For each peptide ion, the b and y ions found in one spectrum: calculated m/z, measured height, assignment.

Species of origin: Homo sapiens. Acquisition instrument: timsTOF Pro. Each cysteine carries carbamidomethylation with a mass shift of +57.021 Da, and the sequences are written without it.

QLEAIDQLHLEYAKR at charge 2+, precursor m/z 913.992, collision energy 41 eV
442.23[9999] = b4
670.34[9325] = b6
666.36[7973] = y5
537.31[7431] = y4
555.31[5673] = b5
1272.67[5673] = y10
1385.75[5673] = y11
374.25[4865] = y3
371.19[4729] = b3
1029.58[3242] = y8
1585.83[2702] = y13
1157.64[2568] = y9
916.50[1487] = y7
1048.54[1487] = b9
779.44[1216] = y6

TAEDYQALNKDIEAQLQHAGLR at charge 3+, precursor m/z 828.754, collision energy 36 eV
953.02[9999] = y17^2
461.76[6894] = y8^2
625.29[6035] = b11^2
417.16[5605] = b4
892.40[5170] = b8
681.38[5087] = y6
1034.55[5000] = y18^2
497.28[4567] = y9^2
1235.69[4567] = y11
416.26[4482] = y4
853.47[4397] = y15^2
1092.06[4223] = y19^2
618.35[4138] = y11^2
1122.60[4138] = y10
993.56[4052] = y9
746.35[3706] = b13^2
1156.59[3103] = y20^2
888.99[2932] = y16^2
397.74[2413] = y7^2
580.22[2156] = b5
1562.73[2069] = b14
779.32[1982] = b7
794.46[1897] = y7
1192.10[1810] = y21^2
553.32[776] = y5
1690.79[776] = b15

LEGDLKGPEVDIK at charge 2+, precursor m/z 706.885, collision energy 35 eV
260.20[9999] = y2
375.22[7763] = y3
415.18[7367] = b4
885.50[6708] = y8
1153.57[6576] = b11
656.36[5527] = b6
474.29[4079] = y4
700.39[3947] = y6
757.41[3816] = y7
1113.61[3684] = y10
1038.55[3552] = b10
603.33[3027] = y5
939.48[2895] = b9
1170.64[2763] = y11
1266.66[1316] = b12
528.27[1184] = b5
713.38[1184] = b7
998.59[1184] = y9

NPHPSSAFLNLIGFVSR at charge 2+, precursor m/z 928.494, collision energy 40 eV
838.38[9999] = b8
565.31[9433] = y5
678.39[8490] = y6
1018.60[8490] = y9
1165.67[7167] = y10
1410.77[7167] = y13
905.52[5473] = y8
1323.74[4528] = y12
691.32[4150] = b7
951.47[4150] = b9
349.16[2075] = b3
1236.71[2075] = y11
1178.60[1698] = b11
1495.77[1698] = b14
1507.83[1698] = y14